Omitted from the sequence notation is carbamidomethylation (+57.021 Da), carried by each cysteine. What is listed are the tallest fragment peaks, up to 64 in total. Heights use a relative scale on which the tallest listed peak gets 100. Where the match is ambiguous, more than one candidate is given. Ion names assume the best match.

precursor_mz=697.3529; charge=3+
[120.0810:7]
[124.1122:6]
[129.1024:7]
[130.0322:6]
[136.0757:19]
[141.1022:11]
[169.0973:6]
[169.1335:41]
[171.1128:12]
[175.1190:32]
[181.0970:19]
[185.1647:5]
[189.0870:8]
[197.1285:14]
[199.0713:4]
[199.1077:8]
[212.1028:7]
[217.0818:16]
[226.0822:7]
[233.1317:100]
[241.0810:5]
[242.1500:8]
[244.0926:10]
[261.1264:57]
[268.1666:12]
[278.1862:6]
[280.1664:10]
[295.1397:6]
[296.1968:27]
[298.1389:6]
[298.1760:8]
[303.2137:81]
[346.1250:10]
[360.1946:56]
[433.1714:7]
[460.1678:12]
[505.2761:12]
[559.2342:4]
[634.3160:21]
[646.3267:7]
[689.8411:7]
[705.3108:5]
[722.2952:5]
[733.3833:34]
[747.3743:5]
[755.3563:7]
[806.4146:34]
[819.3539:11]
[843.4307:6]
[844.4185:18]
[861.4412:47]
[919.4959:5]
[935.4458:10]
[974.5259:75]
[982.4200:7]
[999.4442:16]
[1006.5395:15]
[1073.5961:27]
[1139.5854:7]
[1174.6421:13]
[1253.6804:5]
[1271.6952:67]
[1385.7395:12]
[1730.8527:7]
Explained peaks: y1 175.12, y2 303.21, y4 505.28, y5 634.32, y6 733.38, y7 861.44, y8 974.53, y9 1073.60, y10 1174.64, y11 1271.70, y12 1385.74, y15 1730.85, b2 261.13, b3 360.19, b6 705.31, b7 819.35, y7-H2O 843.43, y7-NH3 844.42, y11-H2O 1253.68, b2-CH4SO 197.13, b3-CH4SO 296.20, b7-CH4SO 755.36, b9-H2O 999.44, a2 233.13, internal PT-CO 171.11, internal PT-H2O 181.10, internal SE-CO 189.09, internal SE-H2O 199.07, internal PT 199.11, internal NP 212.10, internal SE 217.08, internal EN-H2O 226.08, internal IQ 242.15, internal EN 244.09, internal PTV-H2O 280.17, internal PTV 298.18, internal SEE 346.13, internal SEEN 460.17
Top hit: M[Oxidation]LVSEENPTVIQVESDKR
Certainty: 99%
Mods: oxidation on M1 | Formula: C87H148N24O33S | Calculated mass: 2089.0361 Da | Precursor error: +0.4 ppm | Explained intensity: 78% | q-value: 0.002 | Observed mass: 2089.037 Da

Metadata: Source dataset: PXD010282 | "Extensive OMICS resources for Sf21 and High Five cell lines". Organisms in this study: Spodoptera frugiperda and Trichoplusia ni. Conditions of this sample: strain: Sf21; material: cells; extract: tryptic peptides, high pH reversed-phase prefractionated; method: MaxQuant Andromeda peak list, HCD FTMS. Peptides were produced with trypsin as the protease. Multiply charged fragments may be listed at their singly charged m/z, since the data were charge-deconvoluted.